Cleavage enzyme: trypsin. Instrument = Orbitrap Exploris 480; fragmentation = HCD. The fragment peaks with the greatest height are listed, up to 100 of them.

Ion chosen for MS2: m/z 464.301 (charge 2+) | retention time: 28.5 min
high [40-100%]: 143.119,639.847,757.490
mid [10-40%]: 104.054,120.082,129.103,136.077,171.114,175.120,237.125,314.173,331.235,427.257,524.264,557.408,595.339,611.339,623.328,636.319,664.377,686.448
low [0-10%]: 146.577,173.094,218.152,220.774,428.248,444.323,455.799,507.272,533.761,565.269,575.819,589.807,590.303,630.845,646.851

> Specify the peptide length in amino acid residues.
A total of 9 residues.

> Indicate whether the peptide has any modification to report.
Nope.

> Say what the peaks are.
y2+ +AK = 218.15; y3+ +L = 331.24; y4+ +I = 444.32; y5+ +I = 557.41; y6+ +E = 686.45; y7+ +A = 757.49; b2+ +GI = 171.11; y1-H2O+ = 129.10; a2+ = 143.12; internal IAE = 314.17; internal IAEI = 427.26

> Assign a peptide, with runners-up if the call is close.
GIAEIILAK
Estimated confidence: 99%

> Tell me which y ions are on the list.
y2, y3, y4, y5, y6 and y7.

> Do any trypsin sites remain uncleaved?
Zero missed sites.

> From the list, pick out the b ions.
b2.

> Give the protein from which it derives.
Replicative DNA helicase (DEACI_0411, A0A8S0VVM0), residues 406 to 414.